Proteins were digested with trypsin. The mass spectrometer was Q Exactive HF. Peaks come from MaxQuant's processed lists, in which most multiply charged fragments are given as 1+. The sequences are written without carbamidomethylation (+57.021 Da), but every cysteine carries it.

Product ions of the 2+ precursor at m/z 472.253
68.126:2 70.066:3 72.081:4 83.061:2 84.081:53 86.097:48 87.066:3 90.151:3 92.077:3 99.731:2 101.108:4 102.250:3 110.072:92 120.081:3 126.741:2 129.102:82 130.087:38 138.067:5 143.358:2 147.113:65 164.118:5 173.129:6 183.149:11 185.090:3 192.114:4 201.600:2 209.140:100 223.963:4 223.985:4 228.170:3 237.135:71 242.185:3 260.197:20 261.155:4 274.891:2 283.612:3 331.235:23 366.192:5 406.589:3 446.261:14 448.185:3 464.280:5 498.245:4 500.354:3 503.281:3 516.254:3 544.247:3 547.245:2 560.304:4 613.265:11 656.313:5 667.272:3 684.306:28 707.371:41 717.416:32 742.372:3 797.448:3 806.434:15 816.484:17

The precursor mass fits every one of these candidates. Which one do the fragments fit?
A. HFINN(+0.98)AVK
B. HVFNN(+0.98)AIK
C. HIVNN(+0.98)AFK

It's B: HVFNN(+0.98)AIK. Matched b and y ion counts: 2 for A, 10 for B and 2 for C.

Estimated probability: 99%
Fragment assignments: y(1) at 147.113; y(2) at 260.197; y(3) at 331.235; y(4) at 446.261; y(5) at 560.304; y(6) at 707.371; y(7) at 806.434; b(2) at 237.135; b(4) at 498.245; b(6) at 684.306; y(1)-H2O at 129.102; y(1)-NH3 at 130.087; y(2)-H2O at 242.185; b(3)-H2O at 366.192; a(2) at 209.140; a(6) at 656.313; int. FNN(+0.98)A at 448.185; imm. V at 72.081; imm. K-NH3 at 84.081; imm. L/I at 86.097; imm. K at 101.108; imm. H at 110.072; imm. F at 120.081